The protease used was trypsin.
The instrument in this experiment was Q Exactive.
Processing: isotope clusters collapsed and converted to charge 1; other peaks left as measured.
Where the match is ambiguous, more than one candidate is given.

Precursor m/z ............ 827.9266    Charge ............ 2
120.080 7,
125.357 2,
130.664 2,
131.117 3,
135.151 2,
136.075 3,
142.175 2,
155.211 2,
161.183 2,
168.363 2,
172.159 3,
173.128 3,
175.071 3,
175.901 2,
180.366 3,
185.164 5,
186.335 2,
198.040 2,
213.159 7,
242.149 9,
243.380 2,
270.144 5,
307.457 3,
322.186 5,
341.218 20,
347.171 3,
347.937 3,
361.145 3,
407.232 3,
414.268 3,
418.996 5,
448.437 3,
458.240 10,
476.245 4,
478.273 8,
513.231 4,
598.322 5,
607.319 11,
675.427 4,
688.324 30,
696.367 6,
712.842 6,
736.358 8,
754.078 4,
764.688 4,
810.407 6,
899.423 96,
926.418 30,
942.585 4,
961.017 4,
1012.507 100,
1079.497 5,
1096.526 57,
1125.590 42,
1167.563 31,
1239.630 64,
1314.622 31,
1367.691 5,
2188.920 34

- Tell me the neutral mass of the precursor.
  Using (m/z − 1.00728) × 2, the mass is 1653.839 Da.

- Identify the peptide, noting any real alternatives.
    SSLQNLLYEEGVFR (99%)

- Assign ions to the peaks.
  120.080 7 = imm F,
125.357 2 = none,
130.664 2 = none,
131.117 3 = none,
135.151 2 = none,
136.075 3 = imm Y,
142.175 2 = none,
155.211 2 = none,
161.183 2 = none,
168.363 2 = none,
172.159 3 = none,
173.128 3 = none,
175.071 3 = b2,
175.901 2 = none,
180.366 3 = none,
185.164 5 = none,
186.335 2 = none,
198.040 2 = none,
213.159 7 = none,
242.149 9 = LQ internal,
243.380 2 = none,
270.144 5 = b3-H2O,
307.457 3 = none,
322.186 5 = y2,
341.218 20 = NLL internal,
347.171 3 = none,
347.937 3 = none,
361.145 3 = none,
407.232 3 = none,
414.268 3 = none,
418.996 5 = none,
448.437 3 = none,
458.240 10 = none,
476.245 4 = none,
478.273 8 = y4,
513.231 4 = b5-NH3,
598.322 5 = none,
607.319 11 = y5,
675.427 4 = none,
688.324 30 = none,
696.367 6 = none,
712.842 6 = none,
736.358 8 = y6,
754.078 4 = none,
764.688 4 = none,
810.407 6 = none,
899.423 96 = y7,
926.418 30 = none,
942.585 4 = none,
961.017 4 = none,
1012.507 100 = y8,
1079.497 5 = none,
1096.526 57 = none,
1125.590 42 = y9,
1167.563 31 = none,
1239.630 64 = y10,
1314.622 31 = none,
1367.691 5 = y11,
2188.920 34 = none

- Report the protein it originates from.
  Uncharacterized aarF domain-containing protein kinase At1g71810, chloroplastic (At1g71810, Q94BU1), residues 498 to 511 (other genes whose proteins hold it: 3).